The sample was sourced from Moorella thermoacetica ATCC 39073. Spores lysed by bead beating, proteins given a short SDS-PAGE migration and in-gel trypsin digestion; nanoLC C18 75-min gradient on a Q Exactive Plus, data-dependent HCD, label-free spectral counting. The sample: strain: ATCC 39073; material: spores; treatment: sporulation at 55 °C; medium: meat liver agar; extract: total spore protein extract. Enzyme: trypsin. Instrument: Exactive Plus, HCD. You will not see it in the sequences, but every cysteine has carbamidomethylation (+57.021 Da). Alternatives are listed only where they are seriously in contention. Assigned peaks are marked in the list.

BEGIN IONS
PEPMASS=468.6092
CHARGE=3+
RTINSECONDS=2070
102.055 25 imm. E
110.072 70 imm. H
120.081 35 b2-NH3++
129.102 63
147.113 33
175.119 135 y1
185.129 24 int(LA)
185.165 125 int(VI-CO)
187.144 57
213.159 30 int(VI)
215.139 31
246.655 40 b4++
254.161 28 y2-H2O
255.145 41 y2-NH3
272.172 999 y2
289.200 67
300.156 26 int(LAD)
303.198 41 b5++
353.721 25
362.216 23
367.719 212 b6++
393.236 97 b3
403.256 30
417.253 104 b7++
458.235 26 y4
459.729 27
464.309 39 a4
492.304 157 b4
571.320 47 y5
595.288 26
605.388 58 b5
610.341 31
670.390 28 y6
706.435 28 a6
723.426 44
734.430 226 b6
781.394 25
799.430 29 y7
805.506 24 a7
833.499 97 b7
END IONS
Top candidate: VRHVIEVLADPR (99%)
Calculated monoisotopic mass: 1402.8045 Da | Share of listed intensity explained: 85% | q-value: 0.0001 | Species: Moorella thermoacetica | Observed mass: 1402.806 Da | Residues the ladder does not order: V1-H3, A9-D10